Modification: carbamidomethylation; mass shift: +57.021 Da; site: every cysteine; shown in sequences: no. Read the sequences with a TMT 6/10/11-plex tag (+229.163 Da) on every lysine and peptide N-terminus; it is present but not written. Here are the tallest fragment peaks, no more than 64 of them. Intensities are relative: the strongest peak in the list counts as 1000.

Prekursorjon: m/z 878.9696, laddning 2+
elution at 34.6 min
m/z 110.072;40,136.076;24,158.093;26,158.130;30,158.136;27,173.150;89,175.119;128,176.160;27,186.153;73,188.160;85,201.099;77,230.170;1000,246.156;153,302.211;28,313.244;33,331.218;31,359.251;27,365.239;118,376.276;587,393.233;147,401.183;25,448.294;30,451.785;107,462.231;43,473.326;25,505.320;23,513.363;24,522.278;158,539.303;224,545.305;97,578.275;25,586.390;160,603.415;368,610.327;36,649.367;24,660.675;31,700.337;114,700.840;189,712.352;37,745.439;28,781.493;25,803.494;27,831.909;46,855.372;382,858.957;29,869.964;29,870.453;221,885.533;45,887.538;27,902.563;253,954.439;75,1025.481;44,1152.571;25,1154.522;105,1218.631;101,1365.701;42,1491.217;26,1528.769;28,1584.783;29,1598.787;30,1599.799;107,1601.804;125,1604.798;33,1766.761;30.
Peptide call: YEW[+31.9898]DVAEARK
Estimated confidence: good, 90%
Modifications: dioxidation on W3
Theoretical neutral mass: 1755.9197 Da
Precursor mass error: +2.8 ppm
Share of listed intensity explained: 63%
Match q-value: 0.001
Species: Mus musculus
Residues the ladder does not order: W3-D4, A8-R9
Explained peaks: {"136.08": "imm. Y", "230.17": "intact tag", "359.25": "y1-NH3", "365.24": "a1", "376.28": "y1", "393.23": "b1", "451.79": "y6++", "522.28": "b2", "586.39": "y3-NH3", "603.42": "y3", "712.35": "a3", "803.49": "y5", "855.37": "b4", "869.96": "parent-H2O++", "870.45": "parent-NH3++", "885.53": "y6-NH3", "902.56": "y6", "954.44": "b5", "1025.48": "b6", "1154.52": "b7", "1218.63": "y8-NH3"}

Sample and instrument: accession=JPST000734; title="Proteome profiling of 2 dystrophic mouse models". Taxon: Mus musculus. Sample details: strain: C57BL/6 background; material: tibialis anterior muscle; health: mixed: healthy and Duchenne muscular dystrophy models; time: 16 weeks of age; multiplexed genotypes: wild type, mdx, mdx52 (3 mice each); fraction: IEF fraction 62. Protein cleavage by trypsin. Measured on Q Exactive (HCD).